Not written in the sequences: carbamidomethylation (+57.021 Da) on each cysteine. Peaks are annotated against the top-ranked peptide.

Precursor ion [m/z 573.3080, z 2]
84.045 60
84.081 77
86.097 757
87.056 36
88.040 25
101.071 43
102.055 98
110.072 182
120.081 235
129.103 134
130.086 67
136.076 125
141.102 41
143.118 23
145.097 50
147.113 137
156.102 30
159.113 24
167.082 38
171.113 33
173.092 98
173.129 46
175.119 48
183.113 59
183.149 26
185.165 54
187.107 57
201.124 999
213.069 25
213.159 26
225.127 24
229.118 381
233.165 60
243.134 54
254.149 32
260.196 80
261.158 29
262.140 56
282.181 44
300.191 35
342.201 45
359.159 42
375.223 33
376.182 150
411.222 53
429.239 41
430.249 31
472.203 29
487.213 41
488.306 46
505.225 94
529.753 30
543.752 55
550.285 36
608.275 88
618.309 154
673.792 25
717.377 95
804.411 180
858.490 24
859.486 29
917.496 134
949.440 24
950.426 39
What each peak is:
y1 +K 147.113
y2 +D 262.140
y3 +N 376.182
y4 +E 505.225
y5 +L 618.309
y6 +V 717.377
y7 +S 804.411
y8 +L 917.496
b2 +DI 229.118
b3 +L 342.201
b4 +S 429.239
y1-H2O 129.103
y1-NH3 130.086
y3-NH3 359.159
y4-H2O 487.213
b4-H2O 411.222
a1 88.040
a2 201.124
int. SV-CO 159.113
int. VL-CO 185.165
int. SV 187.107
int. VL 213.159
int. LE 243.134
int. LSV-H2O 282.181
int. LSV 300.191
int. LEND 472.203
imm E-H2O 84.045
imm K-NH3 84.081
imm L/I 86.097
imm N 87.056
imm E 102.055
Assignment: DILSVLENDK (secure, 99%)
Backbone bonds with an ion: 8 of 9
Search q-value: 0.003
Taxon: Caenorhabditis elegans
Observed mass: 1144.601 Da
Termini: one end was not made by the enzyme
Order not fixed by the main ion series: D1-I2

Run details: Species listed for the study: Caenorhabditis elegans and Homo sapiens. Proteins were digested with trypsin. Instrument: Q Exactive HF, HCD.